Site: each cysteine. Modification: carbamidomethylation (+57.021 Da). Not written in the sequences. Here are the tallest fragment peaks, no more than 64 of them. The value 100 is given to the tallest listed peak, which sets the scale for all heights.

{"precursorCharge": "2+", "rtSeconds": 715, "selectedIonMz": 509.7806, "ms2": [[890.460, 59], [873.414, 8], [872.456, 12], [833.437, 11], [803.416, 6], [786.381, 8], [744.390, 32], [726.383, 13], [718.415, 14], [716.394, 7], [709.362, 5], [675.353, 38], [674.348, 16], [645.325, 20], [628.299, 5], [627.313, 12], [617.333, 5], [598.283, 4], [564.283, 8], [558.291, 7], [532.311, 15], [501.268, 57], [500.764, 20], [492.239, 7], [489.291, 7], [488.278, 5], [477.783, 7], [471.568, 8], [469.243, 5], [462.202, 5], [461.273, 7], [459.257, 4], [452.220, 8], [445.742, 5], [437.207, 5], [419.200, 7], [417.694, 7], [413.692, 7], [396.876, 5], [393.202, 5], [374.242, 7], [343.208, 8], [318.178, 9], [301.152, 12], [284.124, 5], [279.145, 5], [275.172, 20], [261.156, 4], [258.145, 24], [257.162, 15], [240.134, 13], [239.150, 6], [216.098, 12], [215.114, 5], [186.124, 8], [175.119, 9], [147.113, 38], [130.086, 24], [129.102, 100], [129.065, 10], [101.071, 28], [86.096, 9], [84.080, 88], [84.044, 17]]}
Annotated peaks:
y1-H2O: 129.10
immonium K-NH3: 84.08
y9: 890.46
parent-NH3++: 501.27
y1: 147.11
b8: 744.39
immonium Q: 101.07
y2-NH3: 258.15
y1-NH3: 130.09
y2: 275.17
b7: 645.33
immonium Q-NH3: 84.04
y2-H2O: 257.16
y5: 532.31
y7: 718.42
b8-H2O: 726.38
b7-H2O: 627.31
b3: 301.15
b9: 872.46
y8: 833.44
b2: 186.12
y4: 461.27
b6: 558.29
a8: 716.39
y3: 374.24
b5-H2O: 469.24
b3-NH3: 284.12
b7-NH3: 628.30
Putative peptide: KGDSVASVQK 0.99
Calculated monoisotopic mass: 1017.5455 Da | Bonds covered: 8 of 9 | Precursor neutral mass: 1017.547 Da

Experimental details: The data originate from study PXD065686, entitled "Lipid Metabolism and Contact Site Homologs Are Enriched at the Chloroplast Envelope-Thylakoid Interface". Organism of origin: Lathyrus oleraceus. The sample: material: chloroplast membrane fraction; extract: sucrose gradient membrane fraction, in-gel tryptic digest. Digested with trypsin. The mass spectrometer was Orbitrap Eclipse.